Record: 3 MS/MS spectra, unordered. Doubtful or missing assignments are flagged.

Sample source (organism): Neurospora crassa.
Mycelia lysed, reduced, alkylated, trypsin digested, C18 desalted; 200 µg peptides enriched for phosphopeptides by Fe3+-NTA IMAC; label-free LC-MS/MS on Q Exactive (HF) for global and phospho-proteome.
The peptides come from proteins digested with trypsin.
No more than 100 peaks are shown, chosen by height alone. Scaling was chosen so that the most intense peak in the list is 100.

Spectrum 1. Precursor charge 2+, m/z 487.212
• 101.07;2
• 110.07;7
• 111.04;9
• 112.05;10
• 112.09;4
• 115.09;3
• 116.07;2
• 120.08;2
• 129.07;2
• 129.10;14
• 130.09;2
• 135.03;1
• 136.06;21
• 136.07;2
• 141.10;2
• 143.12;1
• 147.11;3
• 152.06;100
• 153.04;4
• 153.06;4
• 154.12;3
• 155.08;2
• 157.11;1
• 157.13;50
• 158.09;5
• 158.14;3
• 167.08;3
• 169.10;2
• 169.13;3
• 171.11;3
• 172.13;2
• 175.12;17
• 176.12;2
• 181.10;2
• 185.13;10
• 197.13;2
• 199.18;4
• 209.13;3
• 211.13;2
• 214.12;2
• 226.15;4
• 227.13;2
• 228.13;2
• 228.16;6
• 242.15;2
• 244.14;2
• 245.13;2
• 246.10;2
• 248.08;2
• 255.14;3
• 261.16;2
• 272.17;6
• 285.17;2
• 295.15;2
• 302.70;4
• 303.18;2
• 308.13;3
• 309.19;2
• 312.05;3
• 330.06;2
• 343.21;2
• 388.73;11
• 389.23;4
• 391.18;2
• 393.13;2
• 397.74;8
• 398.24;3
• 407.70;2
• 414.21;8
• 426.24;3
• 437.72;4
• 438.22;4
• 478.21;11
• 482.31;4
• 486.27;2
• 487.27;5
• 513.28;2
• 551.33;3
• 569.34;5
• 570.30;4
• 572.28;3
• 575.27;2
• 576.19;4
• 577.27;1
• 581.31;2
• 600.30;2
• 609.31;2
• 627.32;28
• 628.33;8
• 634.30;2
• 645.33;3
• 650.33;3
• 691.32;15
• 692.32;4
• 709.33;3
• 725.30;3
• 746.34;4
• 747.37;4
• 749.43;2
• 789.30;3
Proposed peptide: ALGGVSM(ox)S(ph)R, 0.80; or ALGGVS(ph)M(ox)SR, 0.15
The fragments leave the site open.
Protein match: Nif-specific regulatory protein (NCU01599, F5HHR7)
Residues: 538-546
Taxon: Neurospora crassa
Fragment ions for the first candidate: 112.09 = imm R-NH3, 157.11 = y1-H2O, 157.13 = a2, 158.09 = y1-NH3, 158.14 = a2+i, 175.12 = y1, 176.12 = y1+i, 185.13 = b2, 214.12 = internal GGV, 228.13 = internal LGG, 242.15 = b3, 244.14 = y2-H3PO4, 391.18 = y3-H3PO4, 478.21 = parent-H2O^2, 576.19 = y4, 577.27 = y5-H3PO4, 634.30 = y6-H3PO4, 691.32 = y7-H3PO4, 692.32 = y7-H3PO4+i, 789.30 = y7

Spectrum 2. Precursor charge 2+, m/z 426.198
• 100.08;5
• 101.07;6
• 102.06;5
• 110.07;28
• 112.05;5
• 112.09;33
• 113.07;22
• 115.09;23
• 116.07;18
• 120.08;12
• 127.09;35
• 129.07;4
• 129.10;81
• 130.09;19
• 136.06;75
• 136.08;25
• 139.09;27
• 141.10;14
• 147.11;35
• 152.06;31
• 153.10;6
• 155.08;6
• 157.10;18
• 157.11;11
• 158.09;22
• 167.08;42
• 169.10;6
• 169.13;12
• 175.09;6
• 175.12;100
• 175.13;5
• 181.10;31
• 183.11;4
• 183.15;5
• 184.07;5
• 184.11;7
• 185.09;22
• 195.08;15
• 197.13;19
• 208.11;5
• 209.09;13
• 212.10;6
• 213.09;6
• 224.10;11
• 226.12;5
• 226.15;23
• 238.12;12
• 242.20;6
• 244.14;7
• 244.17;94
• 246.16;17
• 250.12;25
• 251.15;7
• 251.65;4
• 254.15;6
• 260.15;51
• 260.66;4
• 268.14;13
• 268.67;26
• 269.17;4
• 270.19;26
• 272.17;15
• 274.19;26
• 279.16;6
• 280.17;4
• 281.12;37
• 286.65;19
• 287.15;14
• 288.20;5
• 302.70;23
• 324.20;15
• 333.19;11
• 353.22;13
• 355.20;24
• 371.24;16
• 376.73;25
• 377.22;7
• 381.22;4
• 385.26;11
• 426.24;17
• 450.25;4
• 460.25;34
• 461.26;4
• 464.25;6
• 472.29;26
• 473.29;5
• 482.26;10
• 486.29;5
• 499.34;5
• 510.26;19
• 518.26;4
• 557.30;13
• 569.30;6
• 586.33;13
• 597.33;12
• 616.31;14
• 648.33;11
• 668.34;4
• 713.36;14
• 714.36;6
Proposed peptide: DPEFTSR, 0.75
Fragment ions: 102.06 = imm E, 112.09 = imm R-NH3, 120.08 = imm F, 157.11 = y1-H2O, 158.09 = y1-NH3, 175.12 = y1, 185.09 = a2, 195.08 = b2-H2O, 213.09 = b2, 244.14 = y2-H2O, 510.26 = y4

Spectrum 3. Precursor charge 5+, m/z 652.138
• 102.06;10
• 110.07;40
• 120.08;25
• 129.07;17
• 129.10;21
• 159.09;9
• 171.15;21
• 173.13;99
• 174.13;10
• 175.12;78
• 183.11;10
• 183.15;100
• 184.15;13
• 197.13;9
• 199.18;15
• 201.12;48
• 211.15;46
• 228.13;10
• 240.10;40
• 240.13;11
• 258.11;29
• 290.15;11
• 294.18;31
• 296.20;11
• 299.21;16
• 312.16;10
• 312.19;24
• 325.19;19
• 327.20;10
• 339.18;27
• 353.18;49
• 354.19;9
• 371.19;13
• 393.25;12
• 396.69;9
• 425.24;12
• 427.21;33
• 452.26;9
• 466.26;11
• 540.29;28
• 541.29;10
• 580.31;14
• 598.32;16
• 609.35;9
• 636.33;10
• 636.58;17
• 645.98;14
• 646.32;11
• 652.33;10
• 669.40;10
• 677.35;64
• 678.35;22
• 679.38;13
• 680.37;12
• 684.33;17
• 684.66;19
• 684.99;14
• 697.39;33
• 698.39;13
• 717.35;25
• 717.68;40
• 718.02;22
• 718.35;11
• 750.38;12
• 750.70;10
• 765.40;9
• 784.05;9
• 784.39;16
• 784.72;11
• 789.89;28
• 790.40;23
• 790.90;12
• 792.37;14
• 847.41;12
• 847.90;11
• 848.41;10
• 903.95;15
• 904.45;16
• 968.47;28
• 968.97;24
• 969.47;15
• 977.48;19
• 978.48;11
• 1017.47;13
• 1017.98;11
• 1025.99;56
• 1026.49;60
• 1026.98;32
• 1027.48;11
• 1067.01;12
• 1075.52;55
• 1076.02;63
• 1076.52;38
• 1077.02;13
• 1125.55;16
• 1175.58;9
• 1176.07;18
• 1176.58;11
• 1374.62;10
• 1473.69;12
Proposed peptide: EQLLGGVPLTVVDELDRPLSGFEDHLHDR, 0.99
Intensity explained: 84%
Bond coverage: 18 of 28
Protein match: Small ribosomal subunit protein uS2m (mrp4, V5ILE0)
Residues: 259-287
Taxon: Neurospora crassa
Fragment ions: 102.06 = a1, 110.07 = imm H, 120.08 = imm F, 173.13 = internal TV-CO, 174.13 = internal TV-CO+i, 175.12 = y1, 183.11 = internal TV-H2O, 183.15 = internal PL-CO, 184.15 = internal PL-CO+i, 197.13 = internal VP, 201.12 = internal TV, 211.15 = internal PL, 228.13 = internal LGG, 240.10 = b2-H2O, 258.11 = b2, 290.15 = y2, 294.18 = internal PLT-H2O, 312.19 = internal PLT, 327.20 = internal LGGV, 339.18 = y5^2, 353.18 = b3-H2O, 354.19 = b3-H2O+i, 371.19 = b3, 396.69 = y6^2, 427.21 = y3, 466.26 = b4-H2O, 540.29 = y4, 541.29 = y4+i, 580.31 = b6-H2O, 598.32 = b6, 645.98 = y16^3, 646.32 = y16^3+i, 669.40 = a7, 677.35 = y5, 678.35 = y5+i, 679.38 = b7-H2O, 680.37 = b7-NH3, 684.33 = y17^3, 684.66 = y17^3+i, 684.99 = y17^3+2i, 697.39 = b7, 698.39 = b7+i, 717.35 = y18^3, 717.68 = y18^3+i, 718.02 = y18^3+2i, 718.35 = y18^3+3i, 750.38 = y19^3, 750.70 = y19^3+i, 784.05 = y20^3, 784.39 = y20^3+i, 784.72 = y20^3+2i, 789.89 = y13^2, 790.40 = y13^2+i, 790.90 = y13^2+2i, 792.37 = y6, 847.41 = y14^2, 847.90 = y14^2+i, 903.95 = y15^2, 904.45 = y15^2+i, 968.47 = y16^2, 968.97 = y16^2+i, 969.47 = y16^2+2i, 1017.47 = y17-NH3^2, 1017.98 = y17-NH3^2+i, 1025.99 = y17^2, 1026.49 = y17^2+i, 1026.98 = y17^2+2i, 1027.48 = y17^2+3i, 1067.01 = y18-NH3^2, 1075.52 = y18^2, 1076.02 = y18^2+i, 1076.52 = y18^2+2i, 1077.02 = y18^2+3i, 1175.58 = y20^2